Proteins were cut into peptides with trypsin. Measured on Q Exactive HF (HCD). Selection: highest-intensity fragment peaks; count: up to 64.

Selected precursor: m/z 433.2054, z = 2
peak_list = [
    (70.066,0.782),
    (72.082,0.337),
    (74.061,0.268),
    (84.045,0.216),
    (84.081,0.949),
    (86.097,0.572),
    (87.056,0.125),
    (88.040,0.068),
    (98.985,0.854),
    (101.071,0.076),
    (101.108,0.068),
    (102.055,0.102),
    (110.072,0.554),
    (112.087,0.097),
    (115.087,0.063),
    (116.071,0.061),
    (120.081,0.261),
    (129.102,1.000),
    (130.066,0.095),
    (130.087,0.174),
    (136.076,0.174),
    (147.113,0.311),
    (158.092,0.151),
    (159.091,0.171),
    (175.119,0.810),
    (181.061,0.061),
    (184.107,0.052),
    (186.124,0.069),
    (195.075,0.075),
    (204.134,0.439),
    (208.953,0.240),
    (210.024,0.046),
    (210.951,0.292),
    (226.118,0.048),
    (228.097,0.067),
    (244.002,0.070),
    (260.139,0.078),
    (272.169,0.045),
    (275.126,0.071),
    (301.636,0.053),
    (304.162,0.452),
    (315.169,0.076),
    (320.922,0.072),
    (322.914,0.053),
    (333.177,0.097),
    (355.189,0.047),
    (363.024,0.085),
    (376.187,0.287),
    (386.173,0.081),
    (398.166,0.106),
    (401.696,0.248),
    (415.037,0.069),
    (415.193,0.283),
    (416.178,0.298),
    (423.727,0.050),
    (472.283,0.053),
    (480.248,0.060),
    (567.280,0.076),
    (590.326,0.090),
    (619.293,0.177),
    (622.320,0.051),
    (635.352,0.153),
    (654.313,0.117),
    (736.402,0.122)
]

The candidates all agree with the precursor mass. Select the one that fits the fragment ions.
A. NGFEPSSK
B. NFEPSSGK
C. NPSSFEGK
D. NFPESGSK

C fits best. Compare the matched b and y ions: 2 for A, 3 for B, 8 for C and 2 for D.

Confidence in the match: firm, 99%
Fragment ions: 70.07 imm(P), 84.05 imm(E-H2O), 84.08 imm(K-NH3), 87.06 a(1), 101.11 imm(K), 102.06 imm(E), 120.08 imm(F), 129.10 y(1)-H2O, 130.09 y(1)-NH3, 147.11 y(1), 184.11 a(2), 186.12 y(2)-H2O, 195.08 b(2)-NH3, 204.13 y(2), 315.17 y(3)-H2O, 333.18 y(3), 376.19 y(7) 2+, 386.17 b(4), 480.25 y(4), 567.28 y(5), 654.31 y(6)